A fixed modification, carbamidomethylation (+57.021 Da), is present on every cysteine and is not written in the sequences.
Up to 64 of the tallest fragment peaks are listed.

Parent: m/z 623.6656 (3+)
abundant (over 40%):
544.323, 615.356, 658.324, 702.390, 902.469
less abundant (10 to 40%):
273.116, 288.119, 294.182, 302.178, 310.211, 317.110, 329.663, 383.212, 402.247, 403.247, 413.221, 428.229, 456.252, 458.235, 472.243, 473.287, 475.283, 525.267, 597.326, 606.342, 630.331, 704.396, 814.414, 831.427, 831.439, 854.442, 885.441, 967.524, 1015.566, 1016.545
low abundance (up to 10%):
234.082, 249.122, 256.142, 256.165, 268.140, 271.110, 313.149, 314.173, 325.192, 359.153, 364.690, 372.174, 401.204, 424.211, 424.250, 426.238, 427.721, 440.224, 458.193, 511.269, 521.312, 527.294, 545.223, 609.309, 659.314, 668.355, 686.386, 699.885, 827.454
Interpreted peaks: int AES 288.119; int PVI 310.211; b3 314.173; b4 401.204; y3 402.247; y4-NH3 456.252; b5 472.243; y4 473.287; y5-NH3 527.294; y5 544.323; y12-H2O++ 597.326; y12++ 606.342; y6 615.356; a6 630.331; b6 658.324; y7 702.390; y8-NH3 814.414; y8 831.427; b8 854.442; y9-NH3 885.441; y9 902.469; b9 967.524; y10 1015.566
Sequence: LAESAWPVIAESAAAVQR (0.99)
Modifications: none
Molecular formula: C83H133N23O26
Mass error: -2.3 ppm
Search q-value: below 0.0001
Order not shown by the fragments: L1-E3, P7-V8, V16-R18

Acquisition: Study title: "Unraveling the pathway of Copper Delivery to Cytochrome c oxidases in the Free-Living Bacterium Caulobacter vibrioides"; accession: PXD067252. Sample organism: Caulobacter vibrioides NA1000. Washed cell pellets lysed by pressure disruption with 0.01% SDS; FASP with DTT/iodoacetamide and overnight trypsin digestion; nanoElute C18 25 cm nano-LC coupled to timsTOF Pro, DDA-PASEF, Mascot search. Sample details: strain: NA1000; material: whole cells. Protease used: trypsin. Spectrometer: timsTOF Pro.